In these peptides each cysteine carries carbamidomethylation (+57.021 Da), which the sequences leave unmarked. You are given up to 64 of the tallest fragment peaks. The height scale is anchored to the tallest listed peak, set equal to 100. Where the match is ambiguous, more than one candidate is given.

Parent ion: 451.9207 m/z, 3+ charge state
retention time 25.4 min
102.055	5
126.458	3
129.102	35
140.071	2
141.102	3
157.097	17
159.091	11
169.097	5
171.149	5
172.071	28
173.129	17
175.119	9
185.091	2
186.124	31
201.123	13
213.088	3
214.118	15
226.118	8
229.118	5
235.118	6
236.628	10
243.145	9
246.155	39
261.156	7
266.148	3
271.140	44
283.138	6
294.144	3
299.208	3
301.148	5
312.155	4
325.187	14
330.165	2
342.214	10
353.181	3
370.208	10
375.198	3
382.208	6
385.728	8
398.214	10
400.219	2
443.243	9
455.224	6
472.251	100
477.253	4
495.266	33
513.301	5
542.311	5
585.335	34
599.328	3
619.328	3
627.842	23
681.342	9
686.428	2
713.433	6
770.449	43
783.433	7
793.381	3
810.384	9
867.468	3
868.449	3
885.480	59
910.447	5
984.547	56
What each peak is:
472.251	y4
885.480	y8
984.547	y9
271.140	b3
770.449	y7
246.155	y2
129.102	a2
585.335	y5
186.124	int(GK)
172.071	int(GN)
627.842	y12^2
157.097	b2
236.628	y4^2
370.208	b4
342.214	a4
443.243	y8^2
175.119	y1
243.145	a3
385.728	y7^2
455.224	y4-NH3
713.433	y6
542.311	y10^2
102.055	imm E
301.148	int(DGK)
867.468	y8-H2O
375.198	y3
353.181	b4-NH3
299.208	int(GKI)
619.328	y12-NH3^2
599.328	y11^2
868.449	y8-NH3
400.219	int(VDGK)
Putative peptide: VGNVVDGKIPEAR
Posterior probability: 0.99
Other contenders: none
Modified residues: none
Calculated monoisotopic mass: 1352.7412 Da
Mass error: -0.7 ppm
From protein: Elongation factor 3 (SMACR_03040, A0A8S8ZNZ7)
Position in protein: 326-338
Order taken from the database: none
Further peaks fit a co-eluting peptide: GGVETVEWPHNK (3+), giving b3 214.118, y2 261.156, y3 398.214, y4 495.266, y5 681.342, y6 810.384

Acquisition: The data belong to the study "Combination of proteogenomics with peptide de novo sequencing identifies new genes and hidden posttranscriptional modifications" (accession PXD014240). Taxonomy: Sordaria macrospora. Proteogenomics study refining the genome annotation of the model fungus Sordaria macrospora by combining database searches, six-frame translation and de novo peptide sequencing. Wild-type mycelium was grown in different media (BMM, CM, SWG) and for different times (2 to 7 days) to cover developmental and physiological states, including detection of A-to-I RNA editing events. The sample: strain: R19027 (wild type); genotype: wild type; genome: PRJNA391581; material: mycelium; time: 7 days; medium: BMM liquid medium; method: trypsin digestion, pH 8. Enzyme used for proteolysis: trypsin.